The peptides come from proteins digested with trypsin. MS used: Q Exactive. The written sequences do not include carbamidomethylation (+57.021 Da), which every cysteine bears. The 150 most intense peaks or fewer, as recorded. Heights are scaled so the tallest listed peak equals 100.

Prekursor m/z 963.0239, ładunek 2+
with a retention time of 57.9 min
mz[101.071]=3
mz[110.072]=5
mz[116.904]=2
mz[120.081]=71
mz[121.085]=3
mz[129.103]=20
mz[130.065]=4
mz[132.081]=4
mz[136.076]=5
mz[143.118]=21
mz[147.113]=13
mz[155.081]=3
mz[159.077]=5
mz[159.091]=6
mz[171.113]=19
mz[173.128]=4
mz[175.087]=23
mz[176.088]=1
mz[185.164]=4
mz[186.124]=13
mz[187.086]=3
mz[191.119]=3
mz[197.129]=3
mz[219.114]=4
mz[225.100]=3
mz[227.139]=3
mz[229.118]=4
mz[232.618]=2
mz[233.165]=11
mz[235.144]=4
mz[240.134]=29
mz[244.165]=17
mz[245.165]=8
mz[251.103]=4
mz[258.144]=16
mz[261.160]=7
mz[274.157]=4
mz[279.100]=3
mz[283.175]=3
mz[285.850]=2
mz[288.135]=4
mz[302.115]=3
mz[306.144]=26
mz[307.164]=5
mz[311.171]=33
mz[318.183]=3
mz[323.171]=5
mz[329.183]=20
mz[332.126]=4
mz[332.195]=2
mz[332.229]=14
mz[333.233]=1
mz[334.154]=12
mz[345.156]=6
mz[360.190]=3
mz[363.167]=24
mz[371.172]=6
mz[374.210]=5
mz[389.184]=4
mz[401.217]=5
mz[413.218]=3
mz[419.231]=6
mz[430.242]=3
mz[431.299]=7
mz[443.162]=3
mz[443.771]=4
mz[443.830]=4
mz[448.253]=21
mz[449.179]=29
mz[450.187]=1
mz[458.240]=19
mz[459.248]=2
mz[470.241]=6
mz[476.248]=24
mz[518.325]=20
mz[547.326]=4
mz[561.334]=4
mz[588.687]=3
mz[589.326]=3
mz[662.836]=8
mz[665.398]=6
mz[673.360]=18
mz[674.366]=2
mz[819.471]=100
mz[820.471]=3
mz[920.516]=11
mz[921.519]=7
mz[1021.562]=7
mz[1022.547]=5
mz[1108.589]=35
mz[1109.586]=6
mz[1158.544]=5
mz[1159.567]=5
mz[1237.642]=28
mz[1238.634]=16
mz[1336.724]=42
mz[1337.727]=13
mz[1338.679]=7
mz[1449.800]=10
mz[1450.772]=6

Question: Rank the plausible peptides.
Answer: GISAFIVESTTPGFSVGKK
Posterior probability: 99%

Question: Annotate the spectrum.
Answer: y1 = 147.11, y3 = 332.23, y4 = 431.30, y5 = 518.33, y6 = 665.40, y8 = 819.47, y9 = 920.52, y10 = 1021.56, y11 = 1108.59, y12 = 1237.64, y13 = 1336.72, y14 = 1449.80, b2 = 171.11, b3 = 258.14, b4 = 329.18, b5 = 476.25, b6 = 589.33, y1-H2O = 129.10, b3-H2O = 240.13, b4-H2O = 311.17, b5-H2O = 458.24, a2 = 143.12, a5 = 448.25, a6 = 561.33, internal PG = 155.08, internal SA = 159.08, internal GK = 186.12, internal AF-CO = 191.12, internal AF = 219.11, internal VE = 229.12, internal FI-CO = 233.17, internal FI = 261.16, internal SAF-H2O = 288.14, internal SAF = 306.14, internal AFI = 332.20, internal PGFS = 389.18, internal ISAF = 419.23, immonium F = 120.08, immonium F+i = 121.09, y3+i = 333.23, y8+i = 820.47, y9+i = 921.52, y11+i = 1109.59, y13+i = 1337.73

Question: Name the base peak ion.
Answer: m/z 819.471, ion y8, the last 8 residues (PGFSVGKK), charge 1+.

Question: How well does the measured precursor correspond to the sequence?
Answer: +1.4 ppm, based on a calculated m/z of 963.0226.

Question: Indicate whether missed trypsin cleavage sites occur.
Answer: 1 missed, following K18.